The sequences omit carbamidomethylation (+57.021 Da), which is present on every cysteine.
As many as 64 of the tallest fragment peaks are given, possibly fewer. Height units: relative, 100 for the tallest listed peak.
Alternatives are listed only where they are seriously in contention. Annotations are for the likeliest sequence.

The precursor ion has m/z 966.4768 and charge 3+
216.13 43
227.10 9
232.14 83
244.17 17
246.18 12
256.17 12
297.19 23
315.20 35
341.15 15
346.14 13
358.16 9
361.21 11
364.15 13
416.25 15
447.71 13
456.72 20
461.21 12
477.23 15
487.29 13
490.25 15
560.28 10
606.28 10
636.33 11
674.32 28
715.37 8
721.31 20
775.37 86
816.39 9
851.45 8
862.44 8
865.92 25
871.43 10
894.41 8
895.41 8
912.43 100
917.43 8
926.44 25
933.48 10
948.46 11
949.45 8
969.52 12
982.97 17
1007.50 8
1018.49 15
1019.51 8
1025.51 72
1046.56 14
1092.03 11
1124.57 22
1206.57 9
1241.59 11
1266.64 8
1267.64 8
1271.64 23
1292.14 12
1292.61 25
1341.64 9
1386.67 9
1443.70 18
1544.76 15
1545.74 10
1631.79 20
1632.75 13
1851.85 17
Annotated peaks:
216.13 b2
232.14 y2
297.19 b3-H2O
315.20 b3
416.25 b4
447.71 y8-H2O^2+
456.72 y8^2+
461.21 y4
487.29 b5
560.28 y5
636.33 y11^2+
674.32 y6
715.37 b7
775.37 y7
816.39 y15^2+
862.44 b8
894.41 y8-H2O
895.41 y8-NH3
912.43 y8
917.43 y17-H2O^2+
926.44 y17^2+
933.48 b9
982.97 y18^2+
1007.50 y9-H2O
1018.49 y19^2+
1025.51 y9
1046.56 b10
1092.03 y20^2+
1124.57 y10
1241.59 y23^2+
1266.64 b12
1267.64 b12 iso1
1271.64 y11
1341.64 y25^2+
1386.67 y12
1443.70 y13
1544.76 y14
1631.79 y15
1851.85 y17
Best match: SKVTANNFALGYSTGDFVLHTNVNDGR 99%
Molecular formula: C126H193N37O42
Calculated monoisotopic mass: 2896.4104 Da
Error: -0.6 ppm
Species: Aedes aegypti
Measured neutral mass: 2896.409 Da
Residues whose order the peaks leave open: S1-K2, G11-Y12, N24-D25, G26-R27

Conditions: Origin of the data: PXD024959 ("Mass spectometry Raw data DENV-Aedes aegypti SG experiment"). Species in the dataset: Aedes aegypti and Dengue virus. Protein cleavage by trypsin.